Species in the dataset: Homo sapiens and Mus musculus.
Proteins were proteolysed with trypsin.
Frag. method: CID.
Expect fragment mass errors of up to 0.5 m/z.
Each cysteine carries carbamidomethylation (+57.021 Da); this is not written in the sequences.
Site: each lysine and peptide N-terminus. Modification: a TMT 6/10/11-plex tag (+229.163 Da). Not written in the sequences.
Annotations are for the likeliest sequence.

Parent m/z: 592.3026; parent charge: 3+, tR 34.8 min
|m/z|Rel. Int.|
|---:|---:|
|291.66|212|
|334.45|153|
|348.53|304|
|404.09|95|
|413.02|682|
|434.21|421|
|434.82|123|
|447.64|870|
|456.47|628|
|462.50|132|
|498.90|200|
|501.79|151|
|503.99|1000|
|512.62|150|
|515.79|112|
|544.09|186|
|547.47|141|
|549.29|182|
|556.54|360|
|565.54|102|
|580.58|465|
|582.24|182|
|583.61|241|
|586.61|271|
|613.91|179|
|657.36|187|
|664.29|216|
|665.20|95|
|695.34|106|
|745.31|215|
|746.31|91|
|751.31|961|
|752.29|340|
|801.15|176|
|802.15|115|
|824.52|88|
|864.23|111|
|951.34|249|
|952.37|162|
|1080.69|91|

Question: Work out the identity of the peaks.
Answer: 291.66 -> b3++, 348.53 -> b4++, 413.02 -> b5++, 456.47 -> b6++, 503.99 -> b7-H2O++, 512.62 -> b7++, 547.47 -> b8-H2O++, 549.29 -> y4, 556.54 -> b8++, 582.24 -> b3, 586.61 -> prec-H2O+++, 613.91 -> b9++, 657.36 -> b10++, 664.29 -> y5, 665.20 -> y5 isotope, 695.34 -> b4, 751.31 -> y6, 752.29 -> y6 isotope, 801.15 -> b12++, 824.52 -> b5, 951.34 -> y8, 952.37 -> y8 isotope

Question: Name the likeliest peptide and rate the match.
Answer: HSQLESLSDSWTR [confident, 99%]